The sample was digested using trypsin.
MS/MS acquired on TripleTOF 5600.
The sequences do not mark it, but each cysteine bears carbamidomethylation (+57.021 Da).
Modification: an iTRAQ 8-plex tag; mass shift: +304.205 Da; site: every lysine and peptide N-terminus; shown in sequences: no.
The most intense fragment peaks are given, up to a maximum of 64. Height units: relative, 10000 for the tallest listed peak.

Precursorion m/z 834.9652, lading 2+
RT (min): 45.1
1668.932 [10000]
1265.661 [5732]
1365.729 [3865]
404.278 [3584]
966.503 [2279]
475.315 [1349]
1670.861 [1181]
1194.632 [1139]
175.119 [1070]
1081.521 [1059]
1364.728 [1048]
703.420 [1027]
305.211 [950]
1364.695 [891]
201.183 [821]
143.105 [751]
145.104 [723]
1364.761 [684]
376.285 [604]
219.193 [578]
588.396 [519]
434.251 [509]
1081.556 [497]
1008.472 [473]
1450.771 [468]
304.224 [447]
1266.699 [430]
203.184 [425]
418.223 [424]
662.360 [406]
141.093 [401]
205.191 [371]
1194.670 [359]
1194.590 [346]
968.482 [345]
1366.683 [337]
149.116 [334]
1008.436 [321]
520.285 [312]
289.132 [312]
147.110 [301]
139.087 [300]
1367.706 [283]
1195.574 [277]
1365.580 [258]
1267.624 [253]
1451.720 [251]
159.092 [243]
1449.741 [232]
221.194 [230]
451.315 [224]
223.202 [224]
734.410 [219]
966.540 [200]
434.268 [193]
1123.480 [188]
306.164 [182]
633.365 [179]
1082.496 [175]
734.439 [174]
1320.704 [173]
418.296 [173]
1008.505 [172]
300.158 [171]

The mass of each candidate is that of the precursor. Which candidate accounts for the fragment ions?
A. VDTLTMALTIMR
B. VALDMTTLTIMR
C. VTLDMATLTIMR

B. Match counts for b and y ions: 7 for A, 13 for B and 7 for C.

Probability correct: 0.99
Matched peaks: y1 175.119; y2-NH3 289.132; tag ion 305.211; y2 306.164; a1 376.285; b1 404.278; b2 475.315; y4 520.285; b3 588.396; y5 633.365; b4 703.420; y6 734.410; y8 966.503; y9 1081.521; y10 1194.632; y11 1265.661